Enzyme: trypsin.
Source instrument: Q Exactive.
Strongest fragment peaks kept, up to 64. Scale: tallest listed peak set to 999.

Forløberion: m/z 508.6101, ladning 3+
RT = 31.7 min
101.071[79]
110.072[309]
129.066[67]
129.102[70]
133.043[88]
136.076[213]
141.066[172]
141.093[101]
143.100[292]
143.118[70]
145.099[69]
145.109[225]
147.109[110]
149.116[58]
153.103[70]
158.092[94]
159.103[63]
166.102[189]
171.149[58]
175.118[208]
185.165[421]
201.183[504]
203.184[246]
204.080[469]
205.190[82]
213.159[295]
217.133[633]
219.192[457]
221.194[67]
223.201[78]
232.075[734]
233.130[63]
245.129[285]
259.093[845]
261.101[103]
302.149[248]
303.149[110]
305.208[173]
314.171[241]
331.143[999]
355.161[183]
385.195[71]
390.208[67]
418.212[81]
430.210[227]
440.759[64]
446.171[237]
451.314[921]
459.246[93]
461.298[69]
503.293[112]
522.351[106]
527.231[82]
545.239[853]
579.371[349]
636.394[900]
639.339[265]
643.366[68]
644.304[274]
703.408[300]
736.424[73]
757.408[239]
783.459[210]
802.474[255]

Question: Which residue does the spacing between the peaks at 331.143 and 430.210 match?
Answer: The residue matching the gap of 99.067 is valine (V), residue mass 99.068.

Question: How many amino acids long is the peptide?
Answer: 12 amino acid residues.

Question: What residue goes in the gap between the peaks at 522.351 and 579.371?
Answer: The spacing of 57.020 matches glycine (G), whose residue mass is 57.021.

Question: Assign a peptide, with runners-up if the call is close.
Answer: C[+57.0215]AVVDVPFGGAK[+304.2054], probability 99%

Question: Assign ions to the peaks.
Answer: 101.071 -> internal-GA-CO | 129.066 -> internal-GA | 133.043 -> a1 | 204.080 -> a2 | 217.133 -> internal-PF-CO | 232.075 -> b2 | 245.129 -> internal-PF | 302.149 -> internal-PFG | 303.149 -> a3 | 305.208 -> whole tag | 314.171 -> internal-VVD | 331.143 -> b3 | 430.210 -> b4 | 440.759 -> y6 2+ | 451.314 -> y1 | 522.351 -> y2 | 527.231 -> b5-H2O | 545.239 -> b5 | 579.371 -> y3 | 636.394 -> y4 | 644.304 -> b6 | 783.459 -> y5

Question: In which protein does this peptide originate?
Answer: Glutamate dehydrogenase 1, mitochondrial (GDH1a, A0A8K1DXJ1), residues 158 to 169 (not unique: other genes encoding it, 2).